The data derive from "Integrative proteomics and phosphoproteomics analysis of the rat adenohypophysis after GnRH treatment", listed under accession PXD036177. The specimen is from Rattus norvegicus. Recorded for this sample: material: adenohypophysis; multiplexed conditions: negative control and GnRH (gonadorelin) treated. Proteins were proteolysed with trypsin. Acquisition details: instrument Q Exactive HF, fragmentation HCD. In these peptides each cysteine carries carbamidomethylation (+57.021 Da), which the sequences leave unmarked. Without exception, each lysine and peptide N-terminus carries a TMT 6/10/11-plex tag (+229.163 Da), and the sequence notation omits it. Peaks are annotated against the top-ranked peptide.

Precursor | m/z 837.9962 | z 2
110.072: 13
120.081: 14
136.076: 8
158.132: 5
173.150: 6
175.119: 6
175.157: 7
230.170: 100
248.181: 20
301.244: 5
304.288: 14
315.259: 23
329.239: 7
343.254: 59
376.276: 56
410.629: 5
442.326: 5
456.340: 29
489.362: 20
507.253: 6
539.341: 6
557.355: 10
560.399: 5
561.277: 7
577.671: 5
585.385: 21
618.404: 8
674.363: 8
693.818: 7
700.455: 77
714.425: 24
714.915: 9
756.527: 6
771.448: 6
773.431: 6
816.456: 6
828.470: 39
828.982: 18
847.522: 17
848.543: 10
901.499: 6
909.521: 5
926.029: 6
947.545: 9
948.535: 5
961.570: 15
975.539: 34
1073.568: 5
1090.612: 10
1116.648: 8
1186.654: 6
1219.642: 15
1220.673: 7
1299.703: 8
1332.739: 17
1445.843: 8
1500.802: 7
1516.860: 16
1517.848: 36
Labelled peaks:
- 376.276: y(1) +K
- 489.362: y(2) +L
- 700.455: y(4) +PN
- 847.522: y(5) +F
- 961.570: y(6) +N
- 1090.612: y(7) +E
- 1219.642: y(8) +E
- 1332.739: y(9) +I
- 343.254: b(1) +I
- 456.340: b(2) +I
- 585.385: b(3) +E
- 714.425: b(4) +E
- 828.470: b(5) +N
- 975.539: b(6) +F
- 1299.703: b(9) +PNL
- 315.259: a(1)
- 947.545: a(6)
- 828.982: precursor-18^2+
- 120.081: F immonium
- 230.170: intact tag
Likeliest peptide: IIEENFPNLK (0.50) / IIEENFPNIK (0.50)